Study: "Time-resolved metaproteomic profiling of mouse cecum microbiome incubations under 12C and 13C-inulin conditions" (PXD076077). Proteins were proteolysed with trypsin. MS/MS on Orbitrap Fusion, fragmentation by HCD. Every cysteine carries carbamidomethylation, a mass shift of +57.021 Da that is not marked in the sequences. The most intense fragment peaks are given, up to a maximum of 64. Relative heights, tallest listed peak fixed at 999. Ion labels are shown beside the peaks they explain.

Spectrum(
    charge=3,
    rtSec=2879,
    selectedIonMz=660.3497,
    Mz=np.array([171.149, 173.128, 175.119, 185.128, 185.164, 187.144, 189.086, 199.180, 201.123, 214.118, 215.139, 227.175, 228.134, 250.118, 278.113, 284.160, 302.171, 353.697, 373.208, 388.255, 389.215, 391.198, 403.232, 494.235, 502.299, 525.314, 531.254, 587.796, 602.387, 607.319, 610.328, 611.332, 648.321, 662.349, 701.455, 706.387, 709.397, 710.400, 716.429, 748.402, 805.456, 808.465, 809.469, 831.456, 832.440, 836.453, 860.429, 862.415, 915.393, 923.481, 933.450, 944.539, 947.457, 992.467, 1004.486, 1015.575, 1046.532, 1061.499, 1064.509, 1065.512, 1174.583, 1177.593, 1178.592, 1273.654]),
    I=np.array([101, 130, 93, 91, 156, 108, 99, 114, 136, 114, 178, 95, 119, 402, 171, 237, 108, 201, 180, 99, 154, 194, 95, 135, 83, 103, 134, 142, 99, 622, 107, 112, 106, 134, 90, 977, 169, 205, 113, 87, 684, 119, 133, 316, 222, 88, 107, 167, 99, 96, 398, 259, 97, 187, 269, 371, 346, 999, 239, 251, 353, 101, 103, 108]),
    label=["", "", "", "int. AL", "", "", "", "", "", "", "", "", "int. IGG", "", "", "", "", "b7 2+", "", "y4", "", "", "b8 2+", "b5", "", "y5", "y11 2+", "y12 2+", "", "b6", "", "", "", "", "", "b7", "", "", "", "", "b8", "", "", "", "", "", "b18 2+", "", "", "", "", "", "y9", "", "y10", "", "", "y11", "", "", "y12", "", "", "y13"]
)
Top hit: HGIDALVVIGGDGSYHGALK [99%]
PTMs: none
Formula: C88H139N25O27
Theoretical neutral mass: 1978.0272 Da
Precursor mass error: +0.0 ppm
Bond coverage: 10 of 19
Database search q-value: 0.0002
Observed mass: 1978.027 Da
Stretches of unproven order: H1-A5, D12-Y15, G17-A18, L19-K20